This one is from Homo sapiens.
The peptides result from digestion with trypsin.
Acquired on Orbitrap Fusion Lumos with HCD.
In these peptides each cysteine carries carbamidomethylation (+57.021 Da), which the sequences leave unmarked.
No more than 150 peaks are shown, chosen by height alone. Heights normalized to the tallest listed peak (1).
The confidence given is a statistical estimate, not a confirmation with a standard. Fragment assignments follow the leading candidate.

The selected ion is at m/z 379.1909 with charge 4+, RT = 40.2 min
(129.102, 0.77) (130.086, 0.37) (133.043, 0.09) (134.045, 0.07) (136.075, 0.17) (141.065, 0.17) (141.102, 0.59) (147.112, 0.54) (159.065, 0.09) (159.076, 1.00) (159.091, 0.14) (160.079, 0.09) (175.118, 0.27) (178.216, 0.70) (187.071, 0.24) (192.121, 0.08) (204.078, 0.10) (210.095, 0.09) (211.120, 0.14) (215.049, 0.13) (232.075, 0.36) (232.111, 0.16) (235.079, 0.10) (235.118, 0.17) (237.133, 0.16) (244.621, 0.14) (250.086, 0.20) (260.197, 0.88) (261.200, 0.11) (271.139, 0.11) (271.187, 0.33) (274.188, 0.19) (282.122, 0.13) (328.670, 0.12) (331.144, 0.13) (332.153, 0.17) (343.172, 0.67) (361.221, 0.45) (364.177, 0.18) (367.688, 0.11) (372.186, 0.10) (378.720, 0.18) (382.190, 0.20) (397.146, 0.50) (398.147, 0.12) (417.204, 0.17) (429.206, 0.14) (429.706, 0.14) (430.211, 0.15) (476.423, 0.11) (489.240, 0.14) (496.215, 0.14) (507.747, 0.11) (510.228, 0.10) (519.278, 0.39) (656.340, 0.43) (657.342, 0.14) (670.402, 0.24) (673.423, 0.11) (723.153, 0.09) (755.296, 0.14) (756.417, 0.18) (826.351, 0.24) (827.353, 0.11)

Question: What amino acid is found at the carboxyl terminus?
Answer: Lysine, written K.

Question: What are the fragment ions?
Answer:
147.112  y1 +K
260.197  y2 +L
519.278  y5 +GSD
656.340  y6 +H
328.670  y6(2+)
507.747  y9(2+) +CVV
187.071  b2 +DA
429.206  b3 +K(+114.04)
129.102  y1-H2O
130.086  y1-NH3
489.240  b8-H2O(2+)
159.076  a2
331.144  internal-ACV
397.146  internal-HGSD
430.211  internal-ACVV
133.043  immonium C(cam)
160.079  a2 13C
261.200  y2 13C
398.147  internal-HGSD 13C
657.342  y6 13C

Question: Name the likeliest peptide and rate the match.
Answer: DAK(+114.04)ACVVHGSDLK
Match confidence: 0.99
Close rivals: none

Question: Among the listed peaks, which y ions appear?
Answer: y1, y2, y5, y6 and y9.

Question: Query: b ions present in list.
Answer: b2 and b3.